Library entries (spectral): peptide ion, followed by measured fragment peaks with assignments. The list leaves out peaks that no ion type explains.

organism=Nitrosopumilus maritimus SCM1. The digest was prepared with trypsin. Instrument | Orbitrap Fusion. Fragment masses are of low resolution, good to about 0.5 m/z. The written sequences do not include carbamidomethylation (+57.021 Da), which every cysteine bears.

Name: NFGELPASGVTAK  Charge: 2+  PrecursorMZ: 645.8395
[120.10] 10 immonium F
[129.13] 4 y1-H2O+
[130.06] 6 y1-NH3+
[147.10] 3 y1+
[234.10] 56 a2+
[245.12] 4 b2-NH3+
[262.13] 28 b2+
[319.25] 16 y3+ or b3+
[420.19] 4 a4+
[430.23] 3 b4-H2O+
[431.20] 6 b4-NH3+
[448.21] 21 b4+
[457.31] 3 y5-H2O+
[475.32] 3 y5+
[561.32] 4 b5+
[562.39] 7 y6+
[633.43] 7 y7+
[730.49] 100 y8+
[731.46] 33 y8+ iso1
[843.56] 28 y9+
[844.52] 9 y9+ iso1
[1029.62] 47 y11+
[1030.58] 25 y11+ iso1
Estimated probability: 0.99